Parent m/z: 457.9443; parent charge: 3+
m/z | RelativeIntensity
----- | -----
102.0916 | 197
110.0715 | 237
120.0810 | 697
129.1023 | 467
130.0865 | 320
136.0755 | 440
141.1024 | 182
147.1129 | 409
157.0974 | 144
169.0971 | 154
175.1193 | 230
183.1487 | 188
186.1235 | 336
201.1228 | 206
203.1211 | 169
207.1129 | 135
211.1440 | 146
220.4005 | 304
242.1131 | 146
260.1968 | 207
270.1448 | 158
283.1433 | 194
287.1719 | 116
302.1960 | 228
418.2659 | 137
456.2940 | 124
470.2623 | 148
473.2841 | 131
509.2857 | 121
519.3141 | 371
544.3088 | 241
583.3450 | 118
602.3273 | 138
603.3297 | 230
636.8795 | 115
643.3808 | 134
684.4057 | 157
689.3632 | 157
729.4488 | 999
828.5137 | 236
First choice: VGTTK(cam)VPLTSALK
Posterior probability: 0.70
Neutral mass: 1370.811 Da
What each peak is: 729.4488 (y7); 129.1023 (a2); 147.1129 (y1); 519.3141 (y5); 130.0865 (y1-NH3); 544.3088 (b5); 828.5137 (y8); 260.1968 (y2); 201.1228 (y4-NH3++); 183.1487 (internal-PL-CO); 470.2623 (internal-PLTSA); 211.1440 (internal-PL); 157.0974 (b2); 418.2659 (y4); 643.3808 (b6); 583.3450 (internal-PLTSAL); 287.1719 (internal-TK(cam)); 636.8795 (y12++)

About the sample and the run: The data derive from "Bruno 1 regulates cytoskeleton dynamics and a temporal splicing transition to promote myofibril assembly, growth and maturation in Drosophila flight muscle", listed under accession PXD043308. Material from Drosophila melanogaster was analysed. The sample: material: flight muscle. Digest: trypsin. Fragmentation: HCD; instrument: Q Exactive HF.